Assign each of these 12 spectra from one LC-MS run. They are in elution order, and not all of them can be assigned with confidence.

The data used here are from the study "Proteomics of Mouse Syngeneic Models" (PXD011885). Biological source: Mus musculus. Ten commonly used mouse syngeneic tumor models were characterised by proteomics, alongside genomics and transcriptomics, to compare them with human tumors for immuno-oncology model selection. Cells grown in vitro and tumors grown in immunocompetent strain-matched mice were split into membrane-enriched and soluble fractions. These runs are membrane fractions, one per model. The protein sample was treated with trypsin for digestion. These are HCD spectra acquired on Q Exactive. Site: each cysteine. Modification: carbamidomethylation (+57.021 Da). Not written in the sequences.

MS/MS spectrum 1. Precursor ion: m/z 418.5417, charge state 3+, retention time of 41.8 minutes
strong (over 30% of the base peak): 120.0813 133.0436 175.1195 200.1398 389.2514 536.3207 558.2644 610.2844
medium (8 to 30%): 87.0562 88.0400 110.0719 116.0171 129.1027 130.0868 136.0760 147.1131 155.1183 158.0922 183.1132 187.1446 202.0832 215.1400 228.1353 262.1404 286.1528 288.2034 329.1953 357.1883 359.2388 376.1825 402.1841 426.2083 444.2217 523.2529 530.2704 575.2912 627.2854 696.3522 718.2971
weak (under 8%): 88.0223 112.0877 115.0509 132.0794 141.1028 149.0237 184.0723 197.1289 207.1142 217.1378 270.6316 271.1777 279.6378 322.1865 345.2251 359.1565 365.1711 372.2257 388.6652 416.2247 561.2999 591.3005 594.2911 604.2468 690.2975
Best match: REASNCFTIR (prob. 99%)
Calculated mass: 1252.5983 Da | Observed mass: 1252.603 Da
Ion assignments: imm. N 87.0562, imm. R-NH3 112.0877, imm. F 120.0813, imm. C(cam) 133.0436, y1-NH3 158.0922, y1 175.1195, int. SN-H2O 184.0723, int. TI-CO 187.1446, int. TI-H2O 197.1289, int. SN 202.0832, int. TI 215.1400, b5-H2O(2+) 270.6316, y2-NH3 271.1777, b5(2+) 279.6378, b2 286.1528, y2 288.2034, a3 329.1953, b3 357.1883, y3-NH3 372.2257, y3 389.2514, a4 416.2247, b4-H2O 426.2083, b4 444.2217, a5 530.2704, y4 536.3207, b5 558.2644, a6 690.2975, y5 696.3522, b6 718.2971

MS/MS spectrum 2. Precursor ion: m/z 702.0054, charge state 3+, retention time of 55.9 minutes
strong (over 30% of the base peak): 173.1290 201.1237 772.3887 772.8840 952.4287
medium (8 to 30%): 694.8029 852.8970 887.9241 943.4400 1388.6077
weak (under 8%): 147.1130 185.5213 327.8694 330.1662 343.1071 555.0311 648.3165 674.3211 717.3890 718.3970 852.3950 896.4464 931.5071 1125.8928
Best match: TVEACPVIREEGDNCQVK (prob. 90%)
Calculated mass: 2102.9725 Da | Observed mass: 2102.994 Da
Ion assignments: y1 147.1130, a2 173.1290, b2 201.1237, b3 330.1662, y5 648.3165, y11(2+) 674.3211, y13(2+) 772.3887, y13(2+)+i 772.8840, y14(2+) 852.3950, y15(2+) 887.9241, y16-H2O(2+) 943.4400, y16(2+) 952.4287

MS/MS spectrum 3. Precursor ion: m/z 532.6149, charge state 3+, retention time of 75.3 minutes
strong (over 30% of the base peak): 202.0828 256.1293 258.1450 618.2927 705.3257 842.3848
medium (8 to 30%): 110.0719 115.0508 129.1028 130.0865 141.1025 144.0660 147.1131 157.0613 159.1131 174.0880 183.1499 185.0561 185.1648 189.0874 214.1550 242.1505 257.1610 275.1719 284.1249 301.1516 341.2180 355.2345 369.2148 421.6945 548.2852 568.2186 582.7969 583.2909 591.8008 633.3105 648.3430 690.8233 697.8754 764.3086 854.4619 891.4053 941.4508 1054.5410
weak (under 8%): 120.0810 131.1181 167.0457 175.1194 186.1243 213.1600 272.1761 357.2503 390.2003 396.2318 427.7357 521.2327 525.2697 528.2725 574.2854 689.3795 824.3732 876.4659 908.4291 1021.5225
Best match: SNVLQIVHSPMDQK (prob. 99%)
Calculated mass: 1594.8137 Da | Observed mass: 1594.823 Da
Ion assignments: imm. H 110.0719, y1-H2O 129.1028, y1-NH3 130.0865, y1 147.1131, a2 174.0880, b2-NH3 185.0561, int. VL-CO 185.1648, b2 202.0828, int. VL 213.1600, int. LQ-CO 214.1550, int. LQ 242.1505, y2-H2O 257.1610, y2-NH3 258.1450, y2 275.1719, b3-NH3 284.1249, b3 301.1516, int. VLQ 341.2180, int. LQI 355.2345, y3 390.2003, y7(2+) 421.6945, b5-NH3 525.2697, y10-H2O(2+) 582.7969, y10-NH3(2+) 583.2909, y10(2+) 591.8008, y5 618.2927, y11(2+) 648.3430, y12(2+) 697.8754, y6 705.3257, y7-H2O 824.3732, y7 842.3848, y8 941.4508, y9 1054.5410

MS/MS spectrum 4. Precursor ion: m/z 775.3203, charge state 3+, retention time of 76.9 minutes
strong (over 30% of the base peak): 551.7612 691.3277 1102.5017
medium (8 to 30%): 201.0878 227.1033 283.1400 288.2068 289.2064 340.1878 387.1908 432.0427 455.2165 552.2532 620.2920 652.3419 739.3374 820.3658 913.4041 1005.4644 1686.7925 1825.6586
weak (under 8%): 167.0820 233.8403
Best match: EMDPEIDTMCPGQEAGSAEEK (prob. 90%)
Calculated mass: 2322.9290 Da | Observed mass: 2322.939 Da
Ion assignments: int. EA 201.0878, int. PE 227.1033, int. PGQ 283.1400, int. PEI 340.1878, y3-H2O 387.1908, int. DPEI 455.2165, y11(2+) 551.7612, y6 620.2920, y7 691.3277, y8 820.3658, y10 1005.4644, y11 1102.5017

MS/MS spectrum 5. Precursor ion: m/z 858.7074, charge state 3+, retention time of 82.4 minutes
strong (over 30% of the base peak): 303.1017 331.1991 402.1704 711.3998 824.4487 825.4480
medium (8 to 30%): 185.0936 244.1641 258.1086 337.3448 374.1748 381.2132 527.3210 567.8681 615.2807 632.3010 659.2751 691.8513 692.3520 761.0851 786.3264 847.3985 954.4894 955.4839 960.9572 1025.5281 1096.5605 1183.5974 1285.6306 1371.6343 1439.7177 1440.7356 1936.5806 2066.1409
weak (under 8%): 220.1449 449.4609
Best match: [Acetyl]-MEVQESGCDPSESGAQEPSPVPSK (prob. 90%)
Calculated mass: 2573.0898 Da | Observed mass: 2573.100 Da
Ion assignments: int. PS 185.0936, int. QE 258.1086, b2 303.1017, y3 331.1991, a3 374.1748, int. PSPV 381.2132, b3 402.1704, y5 527.3210, b5 659.2751, y7 711.3998, y11 1096.5605, y12 1183.5974

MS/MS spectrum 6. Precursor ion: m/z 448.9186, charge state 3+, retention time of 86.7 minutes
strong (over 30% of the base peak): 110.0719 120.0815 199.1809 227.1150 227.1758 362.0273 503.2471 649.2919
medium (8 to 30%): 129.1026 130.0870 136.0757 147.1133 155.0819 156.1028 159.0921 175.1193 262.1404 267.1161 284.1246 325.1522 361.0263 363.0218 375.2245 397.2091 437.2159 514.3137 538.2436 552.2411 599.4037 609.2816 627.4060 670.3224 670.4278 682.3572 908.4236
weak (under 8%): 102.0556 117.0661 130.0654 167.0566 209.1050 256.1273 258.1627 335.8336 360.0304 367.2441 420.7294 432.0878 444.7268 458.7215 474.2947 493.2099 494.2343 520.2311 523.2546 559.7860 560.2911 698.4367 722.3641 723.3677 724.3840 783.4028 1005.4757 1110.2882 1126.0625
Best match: LLIPVTCEFPR (prob. 90%)
Calculated mass: 1343.7271 Da | Observed mass: 1343.734 Da
Ion assignments: imm. E 102.0556, imm. F 120.0815, y1 175.1193, a2 199.1809, b2 227.1758, y8(3+) 335.8336, y8-H2O(2+) 494.2343, y8(2+) 503.2471, y9(2+) 559.7860, y9(2+)+i 560.2911, y7 908.4236, y8 1005.4757

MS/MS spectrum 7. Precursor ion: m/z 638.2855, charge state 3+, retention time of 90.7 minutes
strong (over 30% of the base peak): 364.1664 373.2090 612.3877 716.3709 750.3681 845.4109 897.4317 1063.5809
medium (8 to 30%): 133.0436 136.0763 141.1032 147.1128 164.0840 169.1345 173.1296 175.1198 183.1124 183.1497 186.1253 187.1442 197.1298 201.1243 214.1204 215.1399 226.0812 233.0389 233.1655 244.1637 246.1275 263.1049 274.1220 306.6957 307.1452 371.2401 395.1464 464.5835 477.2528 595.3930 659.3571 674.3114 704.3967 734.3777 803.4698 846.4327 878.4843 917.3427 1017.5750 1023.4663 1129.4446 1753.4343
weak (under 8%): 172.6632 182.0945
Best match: LDNGNCDQVFICICGK (prob. 90%)
Calculated mass: 1911.8277 Da | Observed mass: 1911.835 Da
Ion assignments: imm. C(cam) 133.0436, y1 147.1128, y2-H2O 186.1253, a2 201.1243, y3 364.1664, y4 477.2528, y6 750.3681, y7 897.4317, b8 917.3427

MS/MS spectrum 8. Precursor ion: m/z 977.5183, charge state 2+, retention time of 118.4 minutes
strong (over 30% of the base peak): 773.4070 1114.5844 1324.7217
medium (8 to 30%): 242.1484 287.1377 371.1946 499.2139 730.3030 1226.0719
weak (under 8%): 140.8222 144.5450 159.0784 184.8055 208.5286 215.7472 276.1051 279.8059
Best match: QSATEIPLPMLPLADTEK (prob. 60%)
Observed mass: 1953.022 Da
Ion assignments: b3 287.1377, b5-H2O 499.2139, y7 773.4070, y10 1114.5844, y12 1324.7217

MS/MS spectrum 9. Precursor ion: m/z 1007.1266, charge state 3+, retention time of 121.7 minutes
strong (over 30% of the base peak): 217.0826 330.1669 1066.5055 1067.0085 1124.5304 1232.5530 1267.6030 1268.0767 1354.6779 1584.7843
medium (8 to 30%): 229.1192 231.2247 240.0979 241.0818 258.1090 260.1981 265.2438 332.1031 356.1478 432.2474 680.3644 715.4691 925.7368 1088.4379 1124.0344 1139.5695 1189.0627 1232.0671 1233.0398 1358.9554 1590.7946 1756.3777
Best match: VEQEASEDPEEWAEHEDYMTQLLLK (prob. 90%)
Calculated mass: 3018.3441 Da | Observed mass: 3018.358 Da
Ion assignments: b2 229.1192, y2 260.1981, y6 715.4691, y17(2+) 1066.5055, y17(2+)+i 1067.0085, y18(2+) 1124.0344, y18(2+)+i 1124.5304, y20(2+) 1232.0671, y13 1590.7946

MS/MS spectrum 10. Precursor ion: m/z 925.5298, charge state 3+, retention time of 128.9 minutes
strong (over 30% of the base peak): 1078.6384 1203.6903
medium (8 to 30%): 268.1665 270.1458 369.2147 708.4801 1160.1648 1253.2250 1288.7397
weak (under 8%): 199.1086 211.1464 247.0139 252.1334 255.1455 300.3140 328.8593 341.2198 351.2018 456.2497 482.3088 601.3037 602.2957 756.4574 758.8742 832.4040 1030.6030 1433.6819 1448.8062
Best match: TPAVSYPLVTSFPPLRQPDLLPIPR (prob. 90%)
Calculated mass: 2773.5531 Da | Observed mass: 2773.568 Da
Ion assignments: b2 199.1086, int. PL 211.1464, b3-H2O 252.1334, y2-NH3 255.1455, int. PAV 268.1665, b3 270.1458, a4 341.2198, b4-H2O 351.2018, b4 369.2147, b5 456.2497, y4 482.3088, b6-H2O 601.3037, y6 708.4801, y13(2+) 756.4574, y9-H2O 1030.6030, y19(2+) 1078.6384, y20(2+) 1160.1648, y21(2+) 1203.6903, y22(2+) 1253.2250, y23(2+) 1288.7397

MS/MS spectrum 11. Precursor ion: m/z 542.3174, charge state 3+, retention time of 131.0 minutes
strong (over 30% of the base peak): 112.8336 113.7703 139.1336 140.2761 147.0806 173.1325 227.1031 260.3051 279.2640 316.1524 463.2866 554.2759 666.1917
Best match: TDVLILPEAVQWIK (prob. 60%)
Observed mass: 1623.930 Da
Ion assignments: b3 316.1524

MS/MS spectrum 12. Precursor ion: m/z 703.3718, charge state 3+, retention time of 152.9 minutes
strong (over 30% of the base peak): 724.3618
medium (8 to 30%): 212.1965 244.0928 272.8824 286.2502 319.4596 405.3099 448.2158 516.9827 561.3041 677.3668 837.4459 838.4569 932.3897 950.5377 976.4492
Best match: DQASDGLSSALLILYLDSAR (prob. 90%)
Calculated mass: 2107.0797 Da | Observed mass: 2107.094 Da
Ion assignments: b2 244.0928, y4 448.2158, y5 561.3041, y6 724.3618, y7 837.4459, y7+i 838.4569, b10 932.3897, y8 950.5377